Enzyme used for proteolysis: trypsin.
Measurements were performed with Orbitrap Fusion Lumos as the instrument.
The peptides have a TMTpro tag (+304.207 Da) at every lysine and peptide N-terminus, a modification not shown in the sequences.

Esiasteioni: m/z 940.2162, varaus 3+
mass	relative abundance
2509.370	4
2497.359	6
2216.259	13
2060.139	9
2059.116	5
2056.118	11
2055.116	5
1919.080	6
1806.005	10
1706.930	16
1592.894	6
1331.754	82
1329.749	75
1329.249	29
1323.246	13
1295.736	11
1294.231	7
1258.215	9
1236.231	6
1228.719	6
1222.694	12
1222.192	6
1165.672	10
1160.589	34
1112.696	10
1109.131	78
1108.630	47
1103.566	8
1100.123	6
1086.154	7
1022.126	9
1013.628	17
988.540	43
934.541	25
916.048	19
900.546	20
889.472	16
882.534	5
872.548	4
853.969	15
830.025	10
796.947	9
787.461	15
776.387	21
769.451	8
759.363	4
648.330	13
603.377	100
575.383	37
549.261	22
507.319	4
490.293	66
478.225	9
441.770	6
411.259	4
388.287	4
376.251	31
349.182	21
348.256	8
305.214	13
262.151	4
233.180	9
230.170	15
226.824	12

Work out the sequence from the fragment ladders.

With m/z 940.2162 and charge 3+, the precursor has a neutral mass of 2817.627 Da.

y ladder, starting at 19.018 for water plus a proton, read from the C-terminus:
y2 262.151: +243.133 = maybe R + S; order not shown
y3 349.182: +87.031 = S
y4 478.225: +129.043 = E
y5 549.261: +71.036 = A
y6 648.330: +99.069 = V
y7 776.387: +128.057 = Q
y8 889.472: +113.085 = L/I
y9 988.540: +99.068 = V
y10 1103.566: +115.026 = D
y11 1160.589: +57.023 = G
y12 1592.894: +432.305 = K(+304.21)
y13 1706.930: +114.036 = N
y14 1806.005: +99.075 = V
y15 1919.080: +113.075 = L/I
y? 2216.259: +297.179 = an unassigned stretch
From the last y ion up to MH+: 602.38 = an unassigned stretch

b series, read from the N-terminus, beginning at a proton (1.007):
b1 376.251: +375.244 = A with the terminal +304.21
b2 490.293: +114.042 = N
b3 603.377: +113.084 = L/I
b5 787.461: +184.084 = maybe P + S; order not shown
b6 900.546: +113.085 = L/I
b7 1013.628: +113.082 = L/I
b8 1112.696: +99.068 = V

Partial sequence: ANL[184.084 Da]LLVNKGDVLQVAES[243.133 Da]. Read L as L or I.

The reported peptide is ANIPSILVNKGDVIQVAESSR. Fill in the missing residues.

184.084 Da is PS, whose residues add up to 184.085.
243.133 Da is SR, whose residues add up to 243.133.
Calculated mass 2817.621 Da; observed 2817.627 Da.

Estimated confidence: 99%
Assigned peaks: 262.151 y2, 305.214 tag ion, 348.256 a1, 349.182 y3, 376.251 b1, 411.259 int. IPSI, 478.225 y4, 490.293 b2, 549.261 y5, 575.383 a3, 603.377 b3, 648.330 y6, 759.363 y7-NH3, 769.451 b5-H2O, 776.387 y7, 787.461 b5, 796.947 y12^2, 830.025 b10^2, 853.969 y13^2, 872.548 a6, 882.534 b6-H2O, 889.472 y8, 900.546 b6, 916.048 b12^2, 934.541 prec-NH3^3, 988.540 y9, 1013.628 b7, 1022.126 b14^2, 1086.154 b15^2, 1100.123 y18-NH3^2, 1103.566 y10, 1108.630 y18^2, 1109.131 y18^2+i, 1112.696 b8, 1160.589 y11, 1222.192 y20^2, 1222.694 y20^2+i, 1592.894 y12, 1706.930 y13, 1806.005 y14, 1919.080 y15, 2216.259 y18